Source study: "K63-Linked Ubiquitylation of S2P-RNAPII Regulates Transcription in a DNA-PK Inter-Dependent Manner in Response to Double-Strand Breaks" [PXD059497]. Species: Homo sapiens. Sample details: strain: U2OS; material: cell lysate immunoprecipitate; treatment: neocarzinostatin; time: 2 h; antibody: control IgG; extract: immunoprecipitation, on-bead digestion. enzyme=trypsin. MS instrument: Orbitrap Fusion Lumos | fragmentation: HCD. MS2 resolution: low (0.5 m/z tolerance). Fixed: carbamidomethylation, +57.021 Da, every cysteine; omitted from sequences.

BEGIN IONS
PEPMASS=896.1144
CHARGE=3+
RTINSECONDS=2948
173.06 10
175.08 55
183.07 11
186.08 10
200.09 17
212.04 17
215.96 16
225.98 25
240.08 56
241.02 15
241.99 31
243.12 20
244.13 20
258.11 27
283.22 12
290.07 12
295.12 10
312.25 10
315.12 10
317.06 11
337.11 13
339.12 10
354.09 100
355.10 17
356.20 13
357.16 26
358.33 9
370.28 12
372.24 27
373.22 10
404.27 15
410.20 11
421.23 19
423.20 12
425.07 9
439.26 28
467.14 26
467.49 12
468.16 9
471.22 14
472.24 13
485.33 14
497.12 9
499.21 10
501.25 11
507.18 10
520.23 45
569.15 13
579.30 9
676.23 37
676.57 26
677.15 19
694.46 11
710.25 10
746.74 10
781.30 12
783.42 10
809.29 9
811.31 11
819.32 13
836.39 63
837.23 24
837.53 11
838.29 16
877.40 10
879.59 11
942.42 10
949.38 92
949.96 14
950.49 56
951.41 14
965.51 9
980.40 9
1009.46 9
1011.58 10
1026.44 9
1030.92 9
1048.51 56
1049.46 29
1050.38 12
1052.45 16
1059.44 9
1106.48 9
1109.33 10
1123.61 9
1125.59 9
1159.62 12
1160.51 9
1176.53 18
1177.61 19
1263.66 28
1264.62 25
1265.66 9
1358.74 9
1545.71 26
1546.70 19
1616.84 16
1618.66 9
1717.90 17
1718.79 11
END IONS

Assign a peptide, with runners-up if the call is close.
EQNLQDIKTAGPQSQVLCGVVMDR (0.99)

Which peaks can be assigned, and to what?
y1	175.08
b2-H2O	240.08
b2	258.11
y2	290.07
b3-H2O	354.09
b3	372.24
y3	421.23
b8^2+ or b4	485.33
y4	520.23
y6	676.23
b6-H2O	710.25
y7-NH3	819.32
y7	836.39
y7 13C	837.23
y8	949.38
y9	1048.51
y9 13C	1049.46
y10	1176.53
y11	1263.66
y11 13C	1264.62
y14	1545.71
y14 13C	1546.70
y15	1616.84
y16	1717.90
y16 13C	1718.79

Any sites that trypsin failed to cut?
1 found, after K8.

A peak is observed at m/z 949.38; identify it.
m/z 949.38 is due to y8, that is, the last 8 residues (LCGVVMDR), charge 1+.

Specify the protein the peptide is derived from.
Alpha-adducin (ADD1, P35611), residues 508 to 531.